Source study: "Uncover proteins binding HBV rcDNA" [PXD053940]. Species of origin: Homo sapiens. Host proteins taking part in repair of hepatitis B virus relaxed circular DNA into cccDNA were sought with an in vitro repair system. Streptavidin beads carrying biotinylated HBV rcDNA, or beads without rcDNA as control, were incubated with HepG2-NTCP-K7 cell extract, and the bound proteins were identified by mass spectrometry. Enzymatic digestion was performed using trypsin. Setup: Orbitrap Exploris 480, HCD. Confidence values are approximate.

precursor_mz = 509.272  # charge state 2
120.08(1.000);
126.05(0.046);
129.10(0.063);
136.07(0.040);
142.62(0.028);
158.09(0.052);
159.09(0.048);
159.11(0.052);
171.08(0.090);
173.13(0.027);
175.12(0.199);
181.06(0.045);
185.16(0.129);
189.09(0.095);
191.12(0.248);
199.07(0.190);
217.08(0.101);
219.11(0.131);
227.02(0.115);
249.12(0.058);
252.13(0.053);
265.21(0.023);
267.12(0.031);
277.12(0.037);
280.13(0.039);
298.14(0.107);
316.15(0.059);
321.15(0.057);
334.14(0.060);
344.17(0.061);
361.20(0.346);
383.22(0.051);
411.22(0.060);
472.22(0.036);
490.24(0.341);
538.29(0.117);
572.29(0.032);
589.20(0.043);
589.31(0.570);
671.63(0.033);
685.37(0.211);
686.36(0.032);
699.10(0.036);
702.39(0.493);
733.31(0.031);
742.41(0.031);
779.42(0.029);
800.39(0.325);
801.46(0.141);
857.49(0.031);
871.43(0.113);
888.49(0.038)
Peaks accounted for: 158.09 -> y1-NH3+ | 159.09 -> immonium W | 175.12 -> y1+ | 189.09 -> a2+ | 199.07 -> b2-H2O+ | 217.08 -> b2+ | 298.14 -> b3-H2O+ | 316.15 -> b3+ | 344.17 -> y2-NH3+ | 361.20 -> y2+ | 411.22 -> b4-H2O+ | 472.22 -> y3-H2O+ | 490.24 -> y3+ | 589.31 -> y4+ | 685.37 -> y5-NH3+ | 702.39 -> y5+ | 801.46 -> y6+ | 888.49 -> y7+
Sequence: ESVLVEWR
Confidence in the match: very strong, 99%
PTMs: none | Intensity explained: 49% | Backbone bonds with an ion: 7 of 7 | Source protein: WD repeat-containing protein 75 (WDR75, Q8IWA0) | Protein positions: 269-276 | Protein's organism: Homo sapiens | Neutral mass: 1016.529 Da